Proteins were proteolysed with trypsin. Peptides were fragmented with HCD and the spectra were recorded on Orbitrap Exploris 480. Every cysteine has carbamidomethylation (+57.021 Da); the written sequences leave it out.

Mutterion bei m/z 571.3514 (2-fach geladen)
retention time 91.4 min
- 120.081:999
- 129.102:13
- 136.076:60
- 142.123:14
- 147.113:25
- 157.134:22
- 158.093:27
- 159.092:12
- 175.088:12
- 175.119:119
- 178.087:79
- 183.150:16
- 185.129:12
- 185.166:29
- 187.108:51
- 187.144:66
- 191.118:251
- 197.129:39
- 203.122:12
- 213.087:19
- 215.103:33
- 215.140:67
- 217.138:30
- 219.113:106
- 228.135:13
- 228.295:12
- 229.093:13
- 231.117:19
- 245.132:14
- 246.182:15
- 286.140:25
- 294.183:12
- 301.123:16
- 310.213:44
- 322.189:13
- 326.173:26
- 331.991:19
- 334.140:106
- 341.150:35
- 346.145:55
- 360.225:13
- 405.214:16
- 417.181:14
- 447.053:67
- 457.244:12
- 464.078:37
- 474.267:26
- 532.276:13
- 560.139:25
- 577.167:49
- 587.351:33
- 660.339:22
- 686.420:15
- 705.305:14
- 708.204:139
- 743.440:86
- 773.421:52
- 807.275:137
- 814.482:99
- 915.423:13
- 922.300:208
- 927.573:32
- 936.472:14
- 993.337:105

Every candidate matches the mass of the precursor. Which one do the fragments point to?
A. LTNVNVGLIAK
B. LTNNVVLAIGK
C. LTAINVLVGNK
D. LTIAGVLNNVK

The answer is D. Matches (b and y ions) = 3 for A, 3 for B, 4 for C and 11 for D.

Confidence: very strong, 99%
Identified fragments: y1-H2O at 129.10, y1 at 147.11, a2 at 187.14, b2-H2O at 197.13, b2 at 215.14, y2 at 246.18, y5²⁺ at 294.18, b3-H2O at 310.21, y3 at 360.23, y4-NH3 at 457.24, y4 at 474.27, y5 at 587.35, y6 at 686.42, y7 at 743.44, y8 at 814.48, y9 at 927.57